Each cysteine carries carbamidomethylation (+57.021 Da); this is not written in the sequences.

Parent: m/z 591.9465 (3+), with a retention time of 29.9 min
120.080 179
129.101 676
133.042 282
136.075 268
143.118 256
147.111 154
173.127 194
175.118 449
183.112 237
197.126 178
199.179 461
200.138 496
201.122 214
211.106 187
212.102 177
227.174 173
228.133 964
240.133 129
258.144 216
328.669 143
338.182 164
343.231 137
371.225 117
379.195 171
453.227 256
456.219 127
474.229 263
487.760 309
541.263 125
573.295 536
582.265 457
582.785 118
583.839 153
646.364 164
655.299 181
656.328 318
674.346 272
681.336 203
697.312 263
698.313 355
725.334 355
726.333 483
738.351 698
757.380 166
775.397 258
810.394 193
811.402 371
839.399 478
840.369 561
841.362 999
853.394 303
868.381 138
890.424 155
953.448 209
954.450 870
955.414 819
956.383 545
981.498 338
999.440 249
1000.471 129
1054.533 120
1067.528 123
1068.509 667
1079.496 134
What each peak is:
mz,ion
120.080,imm. F
133.042,imm. C(cam)
175.118,y1
240.133,TGV-H2O internal
258.144,TGV internal
328.669,b6-H2O++
379.195,b7-H2O++
453.227,y3
456.219,b4-H2O
474.229,b4
573.295,b5
582.265,y4
656.328,b6-H2O
674.346,b6
681.336,y5
738.351,y6
757.380,b7-H2O
775.397,b7
839.399,y7
999.440,y8
Candidate sequences:
1. RDTTVTTCTGVEMFR | almost certain, 99%
PTMs: only the fixed ones
Precursor error: -0.5 ppm
Backbone bonds with an ion: 10 of 14
Observed mass: 1772.818 Da
Termini: one end was not made by the enzyme
Order not shown by the fragments: R1-T4, M13-F14

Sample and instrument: Protease used: trypsin. Fragment spectra were generated by HCD and measured on Orbitrap Exploris 480.